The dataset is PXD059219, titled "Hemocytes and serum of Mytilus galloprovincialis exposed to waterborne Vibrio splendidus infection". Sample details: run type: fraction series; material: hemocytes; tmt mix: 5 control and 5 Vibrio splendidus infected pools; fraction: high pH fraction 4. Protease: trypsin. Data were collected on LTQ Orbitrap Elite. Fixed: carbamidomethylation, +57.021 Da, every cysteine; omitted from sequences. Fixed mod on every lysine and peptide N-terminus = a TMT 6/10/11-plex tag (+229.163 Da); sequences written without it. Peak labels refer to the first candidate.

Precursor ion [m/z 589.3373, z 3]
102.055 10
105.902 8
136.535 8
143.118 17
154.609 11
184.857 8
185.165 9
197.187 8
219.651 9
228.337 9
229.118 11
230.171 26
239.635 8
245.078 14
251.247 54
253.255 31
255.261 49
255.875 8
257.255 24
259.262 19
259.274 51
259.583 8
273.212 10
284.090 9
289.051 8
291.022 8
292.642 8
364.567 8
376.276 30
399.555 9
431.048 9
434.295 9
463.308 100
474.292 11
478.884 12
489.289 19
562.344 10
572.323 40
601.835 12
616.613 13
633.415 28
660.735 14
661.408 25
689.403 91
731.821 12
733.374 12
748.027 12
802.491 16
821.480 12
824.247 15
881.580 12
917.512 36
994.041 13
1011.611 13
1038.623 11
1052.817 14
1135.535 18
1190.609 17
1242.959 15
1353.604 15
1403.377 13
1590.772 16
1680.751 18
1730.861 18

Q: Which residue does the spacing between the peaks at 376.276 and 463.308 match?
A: Observed difference: 87.032. Matching residue: serine (S). Residue mass: 87.032.

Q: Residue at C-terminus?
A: That is lysine (K).

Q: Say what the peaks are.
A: 376.276 is y1 +K, 463.308 is y2 +S, 633.415 is y4 +GI, 489.289 is b3 +AST, 689.403 is b5 +TV, 802.491 is b6 +L, 917.512 is b7 +D, 1190.609 is b10 +ESG, 572.323 is b4-18, 273.212 is a1, 661.408 is a5, 102.055 is imm(E), 230.171 is intact tag

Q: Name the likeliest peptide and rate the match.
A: ASTTVLDESGISK, probability 99%

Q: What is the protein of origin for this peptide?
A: Actin-modulator (MGAL_10B082711, A0A8B6HGI4), residues 234 to 246.

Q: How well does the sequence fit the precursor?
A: m/z (calc) = 589.3364; error = +1.5 ppm.

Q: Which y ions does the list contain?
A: y1, y2 and y4.